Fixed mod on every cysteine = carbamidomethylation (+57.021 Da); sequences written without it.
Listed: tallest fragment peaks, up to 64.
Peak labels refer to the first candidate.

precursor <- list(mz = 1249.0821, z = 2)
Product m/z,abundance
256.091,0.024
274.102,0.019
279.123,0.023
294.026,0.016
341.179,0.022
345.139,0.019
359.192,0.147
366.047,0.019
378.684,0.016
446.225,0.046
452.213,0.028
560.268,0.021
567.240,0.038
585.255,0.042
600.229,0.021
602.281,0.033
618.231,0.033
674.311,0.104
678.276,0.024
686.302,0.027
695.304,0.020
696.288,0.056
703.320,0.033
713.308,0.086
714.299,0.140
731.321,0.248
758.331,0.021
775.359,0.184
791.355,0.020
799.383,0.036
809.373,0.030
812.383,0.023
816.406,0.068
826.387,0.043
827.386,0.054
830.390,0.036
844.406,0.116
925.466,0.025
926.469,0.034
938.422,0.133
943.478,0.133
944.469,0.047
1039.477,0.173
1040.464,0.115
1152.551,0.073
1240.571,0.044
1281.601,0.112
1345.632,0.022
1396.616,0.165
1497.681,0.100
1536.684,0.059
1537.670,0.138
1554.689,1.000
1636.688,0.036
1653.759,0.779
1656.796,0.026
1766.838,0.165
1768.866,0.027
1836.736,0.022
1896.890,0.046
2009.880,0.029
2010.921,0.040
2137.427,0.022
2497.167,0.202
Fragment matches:
- 359.192: y3
- 446.225: y4
- 560.268: y5
- 674.311: y6
- 775.359: y7
- 938.422: y8
- 1039.477: y9
- 1152.551: y10
- 1281.601: y11
- 1396.616: y12
- 1497.681: y13
- 1554.689: y14
- 1653.759: y15
- 827.386: y15^2
- 1766.838: y16
- 602.281: b6
- 731.321: b7
- 844.406: b8
- 943.478: b9
- 1345.632: b13
- 341.179: y3-18
- 758.331: y7-17
- 1536.684: y14-18
- 1537.670: y14-17
- 585.255: b6-17
- 713.308: b7-18
- 714.299: b7-17
- 826.387: b8-18
- 925.466: b9-18
- 816.406: a8
- 1240.571: precursor-17^2
- 2497.167: precursor
- 256.091: int N[Deamidated]GT-18
- 274.102: int N[Deamidated]GT
- 345.139: int TNE
Likeliest peptide: LN[Deamidated]GTTNEIVGTDEITYTNNSPDK
Chance of being right: 70%
Runners-up: LNGTTN[Deamidated]EIVGTDEITYTNNSPDK (prob. 25%)
Precursor neutral mass: 2496.150 Da

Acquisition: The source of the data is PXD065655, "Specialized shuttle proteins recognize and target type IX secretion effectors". Origin (species): Flavobacterium johnsoniae. Experimental condition: strain: CJ1827 (streptomycin-resistant derivative of ATCC 17061); material: cell lysate; medium: Casitone Yeast Extract (CYE); extract: anti-GFP co-immunoprecipitation after DSSO cross-linking. enzyme=trypsin. Instrument for these spectra: Q Exactive Plus. Note that fragments of known charge are reported as if singly charged.